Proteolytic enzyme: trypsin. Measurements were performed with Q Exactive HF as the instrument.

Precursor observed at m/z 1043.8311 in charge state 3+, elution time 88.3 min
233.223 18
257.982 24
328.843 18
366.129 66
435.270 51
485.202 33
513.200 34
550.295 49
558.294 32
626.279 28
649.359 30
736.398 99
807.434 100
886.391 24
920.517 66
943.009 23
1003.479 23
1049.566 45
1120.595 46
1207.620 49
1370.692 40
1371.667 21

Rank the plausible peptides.
SYDFLPEFLASTQEMYSAELASVDFLR - 0.99

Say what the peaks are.
b3 = 366.129; y3 = 435.270; a4 = 485.202; b4 = 513.200; y4 = 550.295; int(PEFLA) = 558.294; b5 = 626.279; y5 = 649.359; y6 = 736.398; y7 = 807.434; y8 = 920.517; y9 = 1049.566; y10 = 1120.595; y11 = 1207.620; y12 = 1370.692